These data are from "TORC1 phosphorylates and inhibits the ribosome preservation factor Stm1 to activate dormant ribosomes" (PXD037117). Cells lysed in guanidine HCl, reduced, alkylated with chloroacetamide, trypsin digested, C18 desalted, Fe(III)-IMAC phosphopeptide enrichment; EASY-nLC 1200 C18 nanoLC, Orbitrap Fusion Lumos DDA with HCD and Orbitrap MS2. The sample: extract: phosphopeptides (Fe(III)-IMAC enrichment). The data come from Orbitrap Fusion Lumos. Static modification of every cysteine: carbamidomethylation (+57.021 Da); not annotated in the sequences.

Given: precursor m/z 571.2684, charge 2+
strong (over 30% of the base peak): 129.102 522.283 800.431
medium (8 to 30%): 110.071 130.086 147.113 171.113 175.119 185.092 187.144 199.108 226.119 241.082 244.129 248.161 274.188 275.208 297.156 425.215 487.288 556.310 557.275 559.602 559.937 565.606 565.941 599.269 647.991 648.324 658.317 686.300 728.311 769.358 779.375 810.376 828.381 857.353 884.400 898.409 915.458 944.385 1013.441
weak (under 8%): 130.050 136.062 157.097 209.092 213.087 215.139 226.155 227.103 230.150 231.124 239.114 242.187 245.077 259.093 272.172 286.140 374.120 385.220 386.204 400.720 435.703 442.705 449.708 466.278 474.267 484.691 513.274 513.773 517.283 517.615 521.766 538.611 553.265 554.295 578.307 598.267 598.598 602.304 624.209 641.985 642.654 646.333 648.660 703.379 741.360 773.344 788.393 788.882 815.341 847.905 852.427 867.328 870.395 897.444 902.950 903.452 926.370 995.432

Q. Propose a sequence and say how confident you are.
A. KDPFS[Phospho]PDKK
Certainty: almost certain

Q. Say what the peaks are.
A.
* 129.102 = y1-H2O
* 130.086 = y1-NH3
* 147.113 = y1
* 226.119 = b2-H2O
* 227.103 = b2-NH3
* 244.129 = b2
* 275.208 = y2
* 400.720 = y7-H3PO4^2
* 449.708 = y7^2
* 487.288 = y4
* 522.283 = precursor-H3PO4^2
* 556.310 = y5-H3PO4
* 557.275 = b5-H3PO4
* 624.209 = internal PFS[Phospho]PD
* 703.379 = y6-H3PO4
* 769.358 = b7-H3PO4
* 800.431 = y7-H3PO4
* 867.328 = b7
* 897.444 = b8-H3PO4
* 898.409 = y7
* 915.458 = y8-H3PO4
* 995.432 = b8
* 1013.441 = y8

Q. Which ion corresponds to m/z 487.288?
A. m/z 487.288 represents y4, namely the last 4 residues (PDKK), charge 1+.

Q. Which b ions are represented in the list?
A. b2, b7 and b8.